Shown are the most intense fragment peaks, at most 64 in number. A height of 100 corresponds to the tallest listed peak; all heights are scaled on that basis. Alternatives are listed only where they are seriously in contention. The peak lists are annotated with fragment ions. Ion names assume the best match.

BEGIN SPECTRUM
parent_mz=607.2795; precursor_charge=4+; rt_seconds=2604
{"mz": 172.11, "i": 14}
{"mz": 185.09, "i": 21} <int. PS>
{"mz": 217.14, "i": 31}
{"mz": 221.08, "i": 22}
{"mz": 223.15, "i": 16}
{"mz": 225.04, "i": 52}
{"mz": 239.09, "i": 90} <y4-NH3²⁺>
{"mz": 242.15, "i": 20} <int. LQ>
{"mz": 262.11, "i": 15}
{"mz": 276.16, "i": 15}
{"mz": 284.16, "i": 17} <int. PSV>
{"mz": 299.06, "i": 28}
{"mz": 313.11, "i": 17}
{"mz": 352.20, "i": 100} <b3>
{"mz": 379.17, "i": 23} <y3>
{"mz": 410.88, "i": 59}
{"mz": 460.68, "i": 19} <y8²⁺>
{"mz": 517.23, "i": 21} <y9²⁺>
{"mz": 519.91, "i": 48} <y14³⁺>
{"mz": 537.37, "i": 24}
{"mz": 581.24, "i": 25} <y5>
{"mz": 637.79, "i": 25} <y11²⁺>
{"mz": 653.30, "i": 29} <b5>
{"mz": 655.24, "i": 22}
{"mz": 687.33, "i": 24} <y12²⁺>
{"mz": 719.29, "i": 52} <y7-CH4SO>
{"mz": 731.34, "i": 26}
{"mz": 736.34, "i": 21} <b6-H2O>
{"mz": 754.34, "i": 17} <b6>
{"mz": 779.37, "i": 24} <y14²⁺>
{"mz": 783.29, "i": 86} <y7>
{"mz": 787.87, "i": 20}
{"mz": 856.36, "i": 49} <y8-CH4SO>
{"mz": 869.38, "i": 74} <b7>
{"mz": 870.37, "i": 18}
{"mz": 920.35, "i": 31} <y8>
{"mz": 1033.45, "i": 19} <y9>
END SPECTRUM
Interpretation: TLHWDTDPSVLQLHSDSDM(ox)GR 99%
Formula: C102H156N30O37S
Calculated monoisotopic mass: 2425.0968 Da
Precursor error: -3.3 ppm
Bonds covered: 11 of 20
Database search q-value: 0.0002

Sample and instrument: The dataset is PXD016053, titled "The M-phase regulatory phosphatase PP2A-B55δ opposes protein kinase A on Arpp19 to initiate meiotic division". Taxon: Xenopus laevis. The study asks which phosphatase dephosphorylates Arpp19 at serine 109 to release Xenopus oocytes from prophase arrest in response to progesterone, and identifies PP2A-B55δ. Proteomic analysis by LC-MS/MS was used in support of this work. enzyme=trypsin. Measurements were performed with Q Exactive Plus as the instrument.